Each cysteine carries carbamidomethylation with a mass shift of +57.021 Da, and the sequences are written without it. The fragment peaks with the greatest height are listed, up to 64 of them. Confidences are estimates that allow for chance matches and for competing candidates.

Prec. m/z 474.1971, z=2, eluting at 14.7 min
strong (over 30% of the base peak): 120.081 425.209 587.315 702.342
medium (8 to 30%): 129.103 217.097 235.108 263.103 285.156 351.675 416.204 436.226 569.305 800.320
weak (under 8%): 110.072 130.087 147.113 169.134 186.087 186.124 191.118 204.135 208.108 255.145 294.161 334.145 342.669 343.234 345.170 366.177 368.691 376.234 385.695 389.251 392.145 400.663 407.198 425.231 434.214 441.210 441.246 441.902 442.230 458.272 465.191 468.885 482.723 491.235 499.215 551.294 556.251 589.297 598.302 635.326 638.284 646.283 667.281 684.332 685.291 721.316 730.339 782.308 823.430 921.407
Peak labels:
- 120.081: immonium F
- 129.103: y1-18
- 130.087: y1-17
- 147.113: y1
- 186.124: y2-18
- 204.135: y2
- 235.108: a2
- 263.103: b2
- 294.161: y6-98^2
- 334.145: y6-18^2
- 351.675: y7-98^2
- 389.251: y4
- 392.145: b3
- 400.663: y7^2
- 425.209: prec-98^2
- 458.272: y5-98
- 465.191: prec-18^2
- 556.251: y5
- 587.315: y6-98
- 646.283: b6-98
- 667.281: y6-18
- 685.291: y6
- 702.342: y7-98
- 782.308: y7-18
- 800.320: y7
Ranking:
1. FDES(ph)GKGK - confident, 99%
Modifications: phosphorylation on S4
Calculated mass: 946.3797 Da
Intensity explained: 72%

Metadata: The sample was prepared from Homo sapiens. The sample: material: brain tissue, entorhinal cortex; clinical group: Alzheimer's disease (Braak stage III-IV); extract: Fe(III)-IMAC phosphopeptide enrichment. Enzyme: trypsin. Note that the data were acquired on Q Exactive HF with HCD fragmentation.